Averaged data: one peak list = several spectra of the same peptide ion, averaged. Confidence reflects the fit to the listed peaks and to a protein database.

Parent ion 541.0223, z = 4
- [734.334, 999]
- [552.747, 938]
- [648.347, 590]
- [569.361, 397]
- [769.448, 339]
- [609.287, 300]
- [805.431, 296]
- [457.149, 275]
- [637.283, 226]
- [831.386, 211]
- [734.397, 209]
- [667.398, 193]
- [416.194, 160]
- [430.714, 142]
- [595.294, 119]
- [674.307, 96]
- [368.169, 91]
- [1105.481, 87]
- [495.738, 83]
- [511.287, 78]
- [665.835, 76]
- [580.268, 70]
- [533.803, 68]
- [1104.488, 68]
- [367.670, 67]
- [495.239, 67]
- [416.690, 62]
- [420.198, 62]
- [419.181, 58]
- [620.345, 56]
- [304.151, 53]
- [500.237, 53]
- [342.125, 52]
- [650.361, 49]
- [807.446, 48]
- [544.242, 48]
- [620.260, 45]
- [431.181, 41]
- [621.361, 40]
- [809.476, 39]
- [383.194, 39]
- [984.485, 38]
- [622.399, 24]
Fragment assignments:
304.151  y2
580.268  y4
637.283  y5
734.334  y6
367.670  y6 2+
831.386  y7
416.194  y7 2+
511.287  b5
648.347  b6
430.714  b8 2+
495.239  b9 2+
1104.488  b10
552.747  b10 2+
609.287  b11 2+
665.835  b12 2+
620.260  y5-NH3
544.242  b10-NH3 2+
620.345  a6
342.125  int. PDE
431.181  int. PGFE
457.149  int. PDED
416.690  y7 2+ isotope
495.738  b9 2+ isotope
1105.481  b10 isotope
Best hit: RPSVAHPDEDLLPPGFEER
How sure: 99%
Elemental formula: C95H145N27O31
Explained intensity: 68%
Bond coverage: 11 of 18
Stretches of unproven order: R1-A5, P7-D8, F16-E17, E18-R19

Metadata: Taxonomy: Zea mays. The peptide ions were fragmented by CID.